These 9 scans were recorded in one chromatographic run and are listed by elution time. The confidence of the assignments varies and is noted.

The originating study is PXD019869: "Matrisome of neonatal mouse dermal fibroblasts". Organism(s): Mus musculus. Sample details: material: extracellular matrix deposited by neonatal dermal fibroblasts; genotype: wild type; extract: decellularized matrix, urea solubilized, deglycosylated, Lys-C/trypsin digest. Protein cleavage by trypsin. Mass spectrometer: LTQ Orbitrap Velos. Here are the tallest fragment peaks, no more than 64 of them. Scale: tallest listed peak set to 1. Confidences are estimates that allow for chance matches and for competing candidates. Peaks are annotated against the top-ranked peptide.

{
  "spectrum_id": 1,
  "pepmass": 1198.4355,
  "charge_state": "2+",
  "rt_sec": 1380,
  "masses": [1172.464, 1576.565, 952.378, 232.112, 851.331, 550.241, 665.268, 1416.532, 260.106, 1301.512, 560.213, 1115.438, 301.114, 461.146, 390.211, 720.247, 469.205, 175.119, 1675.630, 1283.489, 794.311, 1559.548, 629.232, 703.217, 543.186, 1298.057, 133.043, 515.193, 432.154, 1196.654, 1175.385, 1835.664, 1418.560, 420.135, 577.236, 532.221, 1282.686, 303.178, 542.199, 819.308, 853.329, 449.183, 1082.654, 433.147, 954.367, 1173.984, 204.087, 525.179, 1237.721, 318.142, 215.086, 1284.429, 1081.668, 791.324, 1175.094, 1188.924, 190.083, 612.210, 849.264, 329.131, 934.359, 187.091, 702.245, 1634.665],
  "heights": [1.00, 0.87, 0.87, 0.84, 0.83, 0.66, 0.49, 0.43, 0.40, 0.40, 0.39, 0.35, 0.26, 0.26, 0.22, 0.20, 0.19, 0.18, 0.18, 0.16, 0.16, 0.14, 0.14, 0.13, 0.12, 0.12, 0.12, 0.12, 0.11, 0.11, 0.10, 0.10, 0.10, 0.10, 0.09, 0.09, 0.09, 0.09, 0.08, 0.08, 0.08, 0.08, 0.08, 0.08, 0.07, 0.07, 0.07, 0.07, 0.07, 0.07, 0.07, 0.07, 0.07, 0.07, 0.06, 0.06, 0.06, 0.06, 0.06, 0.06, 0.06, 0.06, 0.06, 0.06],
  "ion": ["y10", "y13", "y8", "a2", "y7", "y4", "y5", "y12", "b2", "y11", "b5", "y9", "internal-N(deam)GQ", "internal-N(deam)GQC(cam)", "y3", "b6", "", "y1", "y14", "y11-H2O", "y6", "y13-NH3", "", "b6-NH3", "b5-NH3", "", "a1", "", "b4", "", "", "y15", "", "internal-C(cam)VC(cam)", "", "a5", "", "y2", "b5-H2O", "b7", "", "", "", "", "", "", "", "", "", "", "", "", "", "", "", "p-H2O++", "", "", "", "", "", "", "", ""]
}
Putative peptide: C(cam)VN(deam)GQC(cam)VC(cam)DEGYTGEDC(cam)SQR with an M+1 precursor (0.90)

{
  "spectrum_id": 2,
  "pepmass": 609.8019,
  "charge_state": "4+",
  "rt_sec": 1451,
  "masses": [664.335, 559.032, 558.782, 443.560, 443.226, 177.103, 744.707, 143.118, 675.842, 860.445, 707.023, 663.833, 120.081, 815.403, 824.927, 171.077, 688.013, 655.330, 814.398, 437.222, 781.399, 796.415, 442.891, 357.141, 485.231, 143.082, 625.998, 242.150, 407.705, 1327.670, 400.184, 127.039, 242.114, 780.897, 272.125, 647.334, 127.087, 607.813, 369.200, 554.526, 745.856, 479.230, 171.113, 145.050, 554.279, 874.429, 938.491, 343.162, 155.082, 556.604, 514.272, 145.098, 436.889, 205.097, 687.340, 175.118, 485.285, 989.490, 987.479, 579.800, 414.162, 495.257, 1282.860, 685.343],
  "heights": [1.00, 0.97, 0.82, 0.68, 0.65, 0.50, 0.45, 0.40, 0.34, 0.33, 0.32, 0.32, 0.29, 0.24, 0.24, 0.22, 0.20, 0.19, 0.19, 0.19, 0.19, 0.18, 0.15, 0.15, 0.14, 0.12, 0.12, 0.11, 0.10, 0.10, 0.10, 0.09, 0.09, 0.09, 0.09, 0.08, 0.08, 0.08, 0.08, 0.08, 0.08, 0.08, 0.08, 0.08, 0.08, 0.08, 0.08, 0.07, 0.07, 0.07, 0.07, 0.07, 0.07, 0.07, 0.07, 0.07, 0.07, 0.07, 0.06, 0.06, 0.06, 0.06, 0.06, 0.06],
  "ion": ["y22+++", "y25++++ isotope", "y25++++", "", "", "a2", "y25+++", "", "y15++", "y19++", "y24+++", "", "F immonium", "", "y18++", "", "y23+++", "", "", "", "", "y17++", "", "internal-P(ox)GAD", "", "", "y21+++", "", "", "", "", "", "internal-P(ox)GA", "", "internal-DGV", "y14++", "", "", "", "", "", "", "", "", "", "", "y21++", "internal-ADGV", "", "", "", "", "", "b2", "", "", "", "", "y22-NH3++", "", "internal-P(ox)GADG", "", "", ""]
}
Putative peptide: GFP(ox)GADGVAGP(ox)KGPSGERGAP(ox)GPAGPK (0.15); else GFP(ox)GADGVAGP(ox)KGPSGERGAPGPAGP(ox)K (0.10); else GFP(ox)GADGVAGPKGPSGERGAP(ox)GPAGP(ox)K (0.05)
Too few site-determining ions to place the modification firmly.

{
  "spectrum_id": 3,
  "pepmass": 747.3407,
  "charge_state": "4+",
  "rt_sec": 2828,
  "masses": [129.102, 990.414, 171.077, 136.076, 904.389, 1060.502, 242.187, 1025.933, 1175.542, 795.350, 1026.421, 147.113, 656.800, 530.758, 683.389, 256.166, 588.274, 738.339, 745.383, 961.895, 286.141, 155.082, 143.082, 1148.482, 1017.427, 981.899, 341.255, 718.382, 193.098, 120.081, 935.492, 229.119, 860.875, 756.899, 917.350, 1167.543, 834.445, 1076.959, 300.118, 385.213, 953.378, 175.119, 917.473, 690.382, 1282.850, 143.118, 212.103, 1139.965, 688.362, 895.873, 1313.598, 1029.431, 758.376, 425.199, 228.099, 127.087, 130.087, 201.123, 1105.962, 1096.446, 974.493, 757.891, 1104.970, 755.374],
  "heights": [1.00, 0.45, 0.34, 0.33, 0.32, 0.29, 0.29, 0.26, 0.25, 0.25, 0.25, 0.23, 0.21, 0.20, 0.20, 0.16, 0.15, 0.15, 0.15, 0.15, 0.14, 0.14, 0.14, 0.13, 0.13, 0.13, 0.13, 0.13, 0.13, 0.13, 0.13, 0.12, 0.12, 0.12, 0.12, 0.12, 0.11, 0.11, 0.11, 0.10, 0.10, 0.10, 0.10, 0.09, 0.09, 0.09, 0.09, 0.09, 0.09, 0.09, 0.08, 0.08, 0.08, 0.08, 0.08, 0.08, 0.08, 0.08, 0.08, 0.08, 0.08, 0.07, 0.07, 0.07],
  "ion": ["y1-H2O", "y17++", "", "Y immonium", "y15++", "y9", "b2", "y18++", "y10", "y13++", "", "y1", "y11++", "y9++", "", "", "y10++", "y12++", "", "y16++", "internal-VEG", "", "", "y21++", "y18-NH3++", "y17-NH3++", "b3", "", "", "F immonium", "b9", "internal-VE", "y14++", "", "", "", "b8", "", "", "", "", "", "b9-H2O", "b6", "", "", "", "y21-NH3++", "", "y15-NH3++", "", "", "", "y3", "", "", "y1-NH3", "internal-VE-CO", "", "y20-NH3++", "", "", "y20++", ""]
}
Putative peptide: LKVEGYSGTAGDSMNYHN(deam)GRSFSTYDK with an M+1 precursor (0.90)

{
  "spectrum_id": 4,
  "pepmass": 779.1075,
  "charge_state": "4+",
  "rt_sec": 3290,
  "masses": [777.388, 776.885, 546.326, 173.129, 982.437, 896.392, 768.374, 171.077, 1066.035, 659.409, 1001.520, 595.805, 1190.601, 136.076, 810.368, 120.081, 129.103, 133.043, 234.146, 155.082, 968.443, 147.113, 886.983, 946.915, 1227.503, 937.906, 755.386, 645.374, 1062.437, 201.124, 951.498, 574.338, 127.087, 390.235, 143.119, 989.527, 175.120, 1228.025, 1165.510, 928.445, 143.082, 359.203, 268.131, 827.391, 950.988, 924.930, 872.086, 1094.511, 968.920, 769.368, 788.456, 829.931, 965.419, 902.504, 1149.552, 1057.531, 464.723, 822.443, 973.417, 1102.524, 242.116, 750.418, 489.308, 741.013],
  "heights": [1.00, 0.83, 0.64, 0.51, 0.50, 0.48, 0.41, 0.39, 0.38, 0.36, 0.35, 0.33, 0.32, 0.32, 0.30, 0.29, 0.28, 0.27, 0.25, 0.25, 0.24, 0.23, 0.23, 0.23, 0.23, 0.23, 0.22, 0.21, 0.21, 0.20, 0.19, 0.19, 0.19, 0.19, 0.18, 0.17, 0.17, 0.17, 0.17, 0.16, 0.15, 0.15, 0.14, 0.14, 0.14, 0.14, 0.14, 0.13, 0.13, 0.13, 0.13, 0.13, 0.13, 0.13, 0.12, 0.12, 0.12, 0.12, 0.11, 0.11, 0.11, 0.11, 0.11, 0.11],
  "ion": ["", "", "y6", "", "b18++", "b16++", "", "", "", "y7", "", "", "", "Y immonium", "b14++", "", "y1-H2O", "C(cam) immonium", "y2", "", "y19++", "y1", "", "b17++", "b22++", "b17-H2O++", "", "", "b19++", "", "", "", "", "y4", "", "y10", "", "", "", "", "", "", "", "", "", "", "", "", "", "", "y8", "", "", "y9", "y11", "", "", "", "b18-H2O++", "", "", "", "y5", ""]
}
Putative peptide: SGN(deam)C(cam)YLDIRPRGDNGDTAC(cam)SNEIGVGVSK with an M+1 precursor (0.90)

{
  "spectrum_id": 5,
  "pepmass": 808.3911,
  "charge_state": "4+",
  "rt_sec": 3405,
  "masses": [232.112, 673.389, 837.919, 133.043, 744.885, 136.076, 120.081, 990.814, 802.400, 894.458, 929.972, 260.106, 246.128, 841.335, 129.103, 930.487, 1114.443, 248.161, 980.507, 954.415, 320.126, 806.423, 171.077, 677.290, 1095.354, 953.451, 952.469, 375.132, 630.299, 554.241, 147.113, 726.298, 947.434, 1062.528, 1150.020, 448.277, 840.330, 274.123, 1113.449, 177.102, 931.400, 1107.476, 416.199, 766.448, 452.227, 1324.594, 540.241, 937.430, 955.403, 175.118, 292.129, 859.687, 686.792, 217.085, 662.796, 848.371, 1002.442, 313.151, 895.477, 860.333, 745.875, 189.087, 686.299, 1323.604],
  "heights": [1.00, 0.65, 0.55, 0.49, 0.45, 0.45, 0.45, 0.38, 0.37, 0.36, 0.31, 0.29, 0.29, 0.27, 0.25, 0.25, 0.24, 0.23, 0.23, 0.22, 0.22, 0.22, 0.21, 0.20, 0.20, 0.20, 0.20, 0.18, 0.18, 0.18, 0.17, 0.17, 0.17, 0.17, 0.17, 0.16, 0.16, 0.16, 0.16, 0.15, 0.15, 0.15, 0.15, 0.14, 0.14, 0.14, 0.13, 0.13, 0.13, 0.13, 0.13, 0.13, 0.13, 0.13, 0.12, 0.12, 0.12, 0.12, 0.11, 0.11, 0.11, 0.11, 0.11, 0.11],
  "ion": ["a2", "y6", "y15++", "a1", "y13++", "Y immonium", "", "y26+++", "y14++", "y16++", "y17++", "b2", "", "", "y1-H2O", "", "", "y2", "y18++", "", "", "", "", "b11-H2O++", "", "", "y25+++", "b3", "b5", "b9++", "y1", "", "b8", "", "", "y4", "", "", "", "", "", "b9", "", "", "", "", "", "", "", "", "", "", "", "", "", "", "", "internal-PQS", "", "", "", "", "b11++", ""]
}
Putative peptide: C(cam)VDVRPGYC(cam)YTALAN(deam)GRC(cam)SNQLPQSITK with an M+1 precursor (0.90)

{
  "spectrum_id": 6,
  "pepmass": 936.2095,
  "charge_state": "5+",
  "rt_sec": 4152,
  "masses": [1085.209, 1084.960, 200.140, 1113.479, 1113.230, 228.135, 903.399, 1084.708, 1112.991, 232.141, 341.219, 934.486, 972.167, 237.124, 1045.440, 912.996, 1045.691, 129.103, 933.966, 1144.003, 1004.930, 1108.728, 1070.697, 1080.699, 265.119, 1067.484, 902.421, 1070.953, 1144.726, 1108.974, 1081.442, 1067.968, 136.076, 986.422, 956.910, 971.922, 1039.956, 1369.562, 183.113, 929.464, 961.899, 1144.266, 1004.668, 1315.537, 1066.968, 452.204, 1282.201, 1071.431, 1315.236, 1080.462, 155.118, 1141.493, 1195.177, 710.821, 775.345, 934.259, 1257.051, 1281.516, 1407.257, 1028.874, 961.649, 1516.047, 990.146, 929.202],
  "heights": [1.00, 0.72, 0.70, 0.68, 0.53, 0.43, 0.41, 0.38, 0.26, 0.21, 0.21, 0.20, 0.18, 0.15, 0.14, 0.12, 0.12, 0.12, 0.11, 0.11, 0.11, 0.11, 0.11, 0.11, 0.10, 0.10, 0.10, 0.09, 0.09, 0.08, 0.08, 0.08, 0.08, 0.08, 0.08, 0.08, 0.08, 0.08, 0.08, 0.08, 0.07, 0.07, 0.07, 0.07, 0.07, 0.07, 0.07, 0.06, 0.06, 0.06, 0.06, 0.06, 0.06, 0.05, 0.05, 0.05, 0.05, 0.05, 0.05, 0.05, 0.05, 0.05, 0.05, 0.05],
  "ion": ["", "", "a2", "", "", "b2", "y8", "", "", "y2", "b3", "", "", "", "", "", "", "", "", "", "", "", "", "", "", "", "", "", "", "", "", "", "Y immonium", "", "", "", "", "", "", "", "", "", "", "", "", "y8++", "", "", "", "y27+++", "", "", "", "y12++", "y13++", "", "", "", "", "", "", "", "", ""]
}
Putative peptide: NLIGTYMC(cam)IC(cam)GPGYQRRPDGEGC(cam)IDENEC(cam)QTKPGIC(cam)EN(deam)GR with an M+1 precursor (0.50); else NLIGTYMC(cam)IC(cam)GPGYQRRPDGEGC(cam)IDEN(deam)EC(cam)QTKPGIC(cam)EN(deam)GR (0.05)

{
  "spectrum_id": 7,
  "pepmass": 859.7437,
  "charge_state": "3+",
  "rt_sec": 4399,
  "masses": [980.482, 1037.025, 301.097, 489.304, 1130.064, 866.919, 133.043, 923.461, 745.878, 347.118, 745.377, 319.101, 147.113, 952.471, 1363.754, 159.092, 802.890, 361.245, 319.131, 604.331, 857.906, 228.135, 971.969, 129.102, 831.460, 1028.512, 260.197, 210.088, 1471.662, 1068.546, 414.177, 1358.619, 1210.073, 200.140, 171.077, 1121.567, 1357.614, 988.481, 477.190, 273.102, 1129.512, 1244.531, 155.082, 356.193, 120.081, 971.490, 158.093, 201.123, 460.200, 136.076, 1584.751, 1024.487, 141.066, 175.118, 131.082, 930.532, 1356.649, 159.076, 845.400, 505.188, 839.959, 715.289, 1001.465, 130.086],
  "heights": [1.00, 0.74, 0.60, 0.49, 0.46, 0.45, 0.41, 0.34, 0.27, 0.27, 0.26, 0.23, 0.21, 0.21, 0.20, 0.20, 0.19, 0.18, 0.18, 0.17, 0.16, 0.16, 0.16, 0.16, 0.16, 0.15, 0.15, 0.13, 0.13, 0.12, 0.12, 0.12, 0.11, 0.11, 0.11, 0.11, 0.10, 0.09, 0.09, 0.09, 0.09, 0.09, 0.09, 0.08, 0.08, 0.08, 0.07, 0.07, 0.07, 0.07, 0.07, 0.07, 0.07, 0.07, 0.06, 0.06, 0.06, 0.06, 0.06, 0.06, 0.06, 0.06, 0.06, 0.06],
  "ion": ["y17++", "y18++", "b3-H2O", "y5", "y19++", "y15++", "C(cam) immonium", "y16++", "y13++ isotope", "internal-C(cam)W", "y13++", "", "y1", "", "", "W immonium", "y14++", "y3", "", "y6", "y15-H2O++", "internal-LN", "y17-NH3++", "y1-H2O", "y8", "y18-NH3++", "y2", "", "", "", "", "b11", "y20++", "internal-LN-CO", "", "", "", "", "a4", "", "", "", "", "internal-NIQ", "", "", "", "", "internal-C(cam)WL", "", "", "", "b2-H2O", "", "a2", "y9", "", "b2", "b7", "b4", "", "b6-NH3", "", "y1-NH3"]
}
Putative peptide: GTC(cam)WLNIQDNRC(cam)EVNIN(deam)GATLK (0.99)

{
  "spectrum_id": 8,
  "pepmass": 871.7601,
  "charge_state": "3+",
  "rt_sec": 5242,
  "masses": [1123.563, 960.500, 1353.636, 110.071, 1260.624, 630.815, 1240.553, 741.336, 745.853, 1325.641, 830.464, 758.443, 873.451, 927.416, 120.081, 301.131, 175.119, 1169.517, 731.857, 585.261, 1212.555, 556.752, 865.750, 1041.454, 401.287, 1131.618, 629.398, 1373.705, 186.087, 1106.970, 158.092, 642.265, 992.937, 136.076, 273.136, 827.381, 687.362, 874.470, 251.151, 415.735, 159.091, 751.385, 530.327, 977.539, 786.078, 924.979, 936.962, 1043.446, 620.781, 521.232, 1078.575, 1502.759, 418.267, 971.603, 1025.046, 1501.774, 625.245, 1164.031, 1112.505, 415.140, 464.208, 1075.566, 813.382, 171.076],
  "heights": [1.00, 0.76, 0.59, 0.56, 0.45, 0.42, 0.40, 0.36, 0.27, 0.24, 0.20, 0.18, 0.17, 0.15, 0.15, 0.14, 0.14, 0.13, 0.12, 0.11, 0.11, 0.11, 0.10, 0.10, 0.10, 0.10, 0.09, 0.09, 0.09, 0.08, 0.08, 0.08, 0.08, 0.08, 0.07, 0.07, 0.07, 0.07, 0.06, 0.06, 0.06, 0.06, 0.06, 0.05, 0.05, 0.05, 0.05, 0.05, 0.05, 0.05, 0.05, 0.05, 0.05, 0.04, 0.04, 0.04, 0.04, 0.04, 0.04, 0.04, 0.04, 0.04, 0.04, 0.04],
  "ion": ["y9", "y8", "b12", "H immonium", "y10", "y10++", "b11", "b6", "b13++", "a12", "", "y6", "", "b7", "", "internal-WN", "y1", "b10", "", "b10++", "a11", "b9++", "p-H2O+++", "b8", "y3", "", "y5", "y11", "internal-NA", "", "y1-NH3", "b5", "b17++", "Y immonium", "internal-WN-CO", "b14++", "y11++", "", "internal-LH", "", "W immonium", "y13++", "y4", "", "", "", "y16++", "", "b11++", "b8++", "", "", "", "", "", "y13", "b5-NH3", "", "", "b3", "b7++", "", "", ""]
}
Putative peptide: C(pyrocam)DRNLVWNAGALHYSDEVEIIR (0.70)

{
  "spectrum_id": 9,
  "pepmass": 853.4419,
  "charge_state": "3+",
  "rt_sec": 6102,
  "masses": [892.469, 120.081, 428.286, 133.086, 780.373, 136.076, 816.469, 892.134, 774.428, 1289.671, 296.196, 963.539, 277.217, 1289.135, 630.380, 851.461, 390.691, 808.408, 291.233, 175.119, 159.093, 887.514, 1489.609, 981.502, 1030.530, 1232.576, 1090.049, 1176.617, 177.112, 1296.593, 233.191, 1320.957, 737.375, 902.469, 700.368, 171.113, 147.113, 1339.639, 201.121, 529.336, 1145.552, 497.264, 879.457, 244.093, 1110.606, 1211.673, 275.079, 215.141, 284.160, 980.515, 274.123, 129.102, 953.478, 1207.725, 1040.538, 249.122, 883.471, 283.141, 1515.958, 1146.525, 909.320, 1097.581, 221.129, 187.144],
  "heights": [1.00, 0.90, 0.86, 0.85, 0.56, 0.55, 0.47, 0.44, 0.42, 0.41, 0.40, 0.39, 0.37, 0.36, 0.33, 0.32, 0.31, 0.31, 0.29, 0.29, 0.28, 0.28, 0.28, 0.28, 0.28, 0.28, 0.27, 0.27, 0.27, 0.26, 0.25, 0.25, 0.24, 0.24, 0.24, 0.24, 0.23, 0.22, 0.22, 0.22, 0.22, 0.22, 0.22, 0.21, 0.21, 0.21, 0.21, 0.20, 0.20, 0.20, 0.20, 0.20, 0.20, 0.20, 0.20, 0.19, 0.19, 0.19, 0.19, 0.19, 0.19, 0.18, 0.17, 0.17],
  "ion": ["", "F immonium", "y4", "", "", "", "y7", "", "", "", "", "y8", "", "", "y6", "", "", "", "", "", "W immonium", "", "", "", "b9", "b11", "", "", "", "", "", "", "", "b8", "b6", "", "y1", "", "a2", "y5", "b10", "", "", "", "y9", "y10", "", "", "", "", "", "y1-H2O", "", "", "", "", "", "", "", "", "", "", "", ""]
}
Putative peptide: DLRVSETTQDSLTFFWTTPLAK with an M+2 precursor (0.99)